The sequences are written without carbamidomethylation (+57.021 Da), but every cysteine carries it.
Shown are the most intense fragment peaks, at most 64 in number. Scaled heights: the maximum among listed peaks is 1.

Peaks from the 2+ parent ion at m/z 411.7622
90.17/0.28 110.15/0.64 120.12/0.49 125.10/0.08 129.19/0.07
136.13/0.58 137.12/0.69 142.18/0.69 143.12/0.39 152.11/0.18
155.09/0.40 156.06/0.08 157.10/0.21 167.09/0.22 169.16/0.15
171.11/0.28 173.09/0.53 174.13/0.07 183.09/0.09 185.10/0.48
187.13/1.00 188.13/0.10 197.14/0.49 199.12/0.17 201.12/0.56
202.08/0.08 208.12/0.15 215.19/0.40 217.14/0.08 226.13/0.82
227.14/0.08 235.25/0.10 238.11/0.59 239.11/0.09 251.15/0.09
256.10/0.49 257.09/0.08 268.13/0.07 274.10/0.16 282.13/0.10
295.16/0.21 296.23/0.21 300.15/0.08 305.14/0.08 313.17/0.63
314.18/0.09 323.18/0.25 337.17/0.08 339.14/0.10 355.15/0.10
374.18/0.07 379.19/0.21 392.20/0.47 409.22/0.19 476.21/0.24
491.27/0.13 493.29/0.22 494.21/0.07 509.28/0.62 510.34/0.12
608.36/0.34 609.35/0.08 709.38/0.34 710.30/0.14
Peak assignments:
m/z 137.12: y1-H2O
m/z 155.09: y1
m/z 187.13: a2
m/z 197.14: b2-H2O
m/z 208.12: y2-H2O
m/z 215.19: b2
m/z 226.13: y2
m/z 295.16: y3-H2O
m/z 296.23: b3-H2O or y3-NH3
m/z 313.17: y3
m/z 314.18: b3
m/z 355.15: y7++
m/z 491.27: y5-H2O
m/z 509.28: y5
m/z 608.36: y6
m/z 609.35: y6 M+1
m/z 709.38: y7
m/z 710.30: y7 M+1
Sequence: ITVVPSAK(+8)
Confidence: firm, 99%
Elemental formula: C31[13C]6H67N7[15N]2O11 | Calculated monoisotopic mass: 821.5102 Da | Intensity explained: 39% | Backbone bonds with an ion: 6 of 7 | Species: Homo sapiens | Observed mass: 821.510 Da | Order taken from the database: V4-P5

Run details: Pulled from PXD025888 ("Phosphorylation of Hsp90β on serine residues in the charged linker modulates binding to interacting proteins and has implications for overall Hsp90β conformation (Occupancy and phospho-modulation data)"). Source organism: Homo sapiens. Data acquired on Orbitrap Fusion. Fragments were measured at unit resolution, so match them within 0.5 m/z.